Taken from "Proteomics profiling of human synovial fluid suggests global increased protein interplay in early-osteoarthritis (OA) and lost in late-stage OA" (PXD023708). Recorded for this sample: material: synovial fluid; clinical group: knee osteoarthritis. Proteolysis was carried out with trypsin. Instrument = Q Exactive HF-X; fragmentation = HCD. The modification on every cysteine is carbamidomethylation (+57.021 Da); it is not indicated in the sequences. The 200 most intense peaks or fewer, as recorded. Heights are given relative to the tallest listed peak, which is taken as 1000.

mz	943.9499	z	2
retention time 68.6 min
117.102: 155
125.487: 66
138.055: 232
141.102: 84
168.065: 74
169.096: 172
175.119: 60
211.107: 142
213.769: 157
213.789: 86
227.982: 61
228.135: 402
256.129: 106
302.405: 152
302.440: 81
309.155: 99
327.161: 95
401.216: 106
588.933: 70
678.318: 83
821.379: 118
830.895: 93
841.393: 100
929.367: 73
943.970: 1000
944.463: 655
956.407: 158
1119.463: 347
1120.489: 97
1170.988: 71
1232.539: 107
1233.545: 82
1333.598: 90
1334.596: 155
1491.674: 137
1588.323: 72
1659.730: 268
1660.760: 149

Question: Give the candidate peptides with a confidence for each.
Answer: {"VQPASATLYDYYNPER": 0.99}

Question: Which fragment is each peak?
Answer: y1 (175.12), y3 (401.22), y5 (678.32), y6 (841.39), y7 (956.41), y8 (1119.46), y9 (1232.54), y10 (1333.60), y12 (1491.67), y14 (1659.73), b2 (228.14), y14-H2O²⁺ (821.38), b2-NH3 (211.11), int. PA-CO (141.10), int. PA (169.10), int. PAS (256.13), y9+i (1233.55)

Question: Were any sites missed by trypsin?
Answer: None present.

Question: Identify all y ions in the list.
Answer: y1, y3, y5, y6, y7, y8, y9, y10, y12 and y14.

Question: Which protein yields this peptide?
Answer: Complement C4-A (C4A, P0C0L4), residues 1549 to 1564 (not unique: other genes encoding it, 1).

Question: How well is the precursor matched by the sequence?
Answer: Error +0.3 ppm vs. calculated m/z 943.9496.